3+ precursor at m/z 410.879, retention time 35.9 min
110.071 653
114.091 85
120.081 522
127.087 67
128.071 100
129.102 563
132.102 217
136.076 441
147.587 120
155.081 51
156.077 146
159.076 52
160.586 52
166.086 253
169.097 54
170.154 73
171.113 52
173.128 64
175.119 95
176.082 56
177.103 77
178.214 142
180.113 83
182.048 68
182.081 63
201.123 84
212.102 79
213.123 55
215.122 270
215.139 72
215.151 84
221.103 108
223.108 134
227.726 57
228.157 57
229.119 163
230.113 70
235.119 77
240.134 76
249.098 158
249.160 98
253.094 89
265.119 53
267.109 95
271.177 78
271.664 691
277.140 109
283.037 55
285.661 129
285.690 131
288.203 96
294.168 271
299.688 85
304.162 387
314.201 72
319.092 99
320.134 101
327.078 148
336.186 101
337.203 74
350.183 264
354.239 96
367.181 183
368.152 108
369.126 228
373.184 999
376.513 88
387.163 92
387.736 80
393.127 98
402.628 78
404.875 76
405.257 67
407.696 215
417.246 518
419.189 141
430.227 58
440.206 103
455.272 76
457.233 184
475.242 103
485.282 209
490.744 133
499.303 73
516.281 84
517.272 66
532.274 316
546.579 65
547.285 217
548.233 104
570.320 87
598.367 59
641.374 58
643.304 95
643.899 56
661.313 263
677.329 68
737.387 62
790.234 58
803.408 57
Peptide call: HRYIEDERL (prob. 99%)
Modifications: none
Chemical formula: C53H83N17O17
Calculated mass: 1229.6153 Da
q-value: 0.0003
Observed mass: 1229.615 Da
Annotation:
imm. H 110.071
y1-H2O 114.091
y1 132.102
imm. Y 136.076
b2 2+ 147.587
b3 2+ 229.119
y2-NH3 271.177
b2-NH3 277.140
b4 2+ 285.661
y2 288.203
b2 294.168
b5 2+ 350.183
precursor-H2O 3+ 404.875
b6 2+ 407.696
y3 417.246
b3-NH3 440.206
b3 457.233
y4 532.274
y8 2+ 547.285
b4 570.320
y5-H2O 643.304
y5 661.313

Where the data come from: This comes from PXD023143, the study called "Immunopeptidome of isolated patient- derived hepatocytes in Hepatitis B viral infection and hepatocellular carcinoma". Source species: Homo sapiens. Sample details: extract: HLA-I bound peptides (immunoprecipitation). Protease digestion: not performed. Acquisition: HCD on Orbitrap Fusion Lumos.